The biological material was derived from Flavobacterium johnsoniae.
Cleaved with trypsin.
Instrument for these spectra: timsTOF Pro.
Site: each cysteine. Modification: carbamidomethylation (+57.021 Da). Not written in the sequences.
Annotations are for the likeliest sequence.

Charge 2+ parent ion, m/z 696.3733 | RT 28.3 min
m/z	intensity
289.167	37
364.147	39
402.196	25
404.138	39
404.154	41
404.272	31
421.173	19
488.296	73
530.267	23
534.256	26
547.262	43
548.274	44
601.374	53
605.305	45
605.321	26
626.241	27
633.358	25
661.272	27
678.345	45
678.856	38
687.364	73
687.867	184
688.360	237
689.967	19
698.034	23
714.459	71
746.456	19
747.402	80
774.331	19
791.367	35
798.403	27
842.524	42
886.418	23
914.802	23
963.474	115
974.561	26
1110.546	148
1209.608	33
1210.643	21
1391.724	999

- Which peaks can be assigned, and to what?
  289.167 = y2; 404.138 = b3-NH3; 421.173 = b3; 488.296 = y4; 534.256 = int(YEQL); 601.374 = y5; 687.364 = precursor-H2O++; 687.867 = precursor-NH3++; 714.459 = y6; 774.331 = b6-NH3; 791.367 = b6; 842.524 = y7; 886.418 = b7-H2O; 1391.724 = precursor

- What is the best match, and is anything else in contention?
  QEYEQLIAKNR
Conf.: 90%
Close rivals: none
Probably mixed in: IAVFSENADTAKK, 2+, precursor 697.37. Ions: 633.358 = y6; 747.402 = y7; 963.474 = y9; 1110.546 = y10; 1209.608 = y11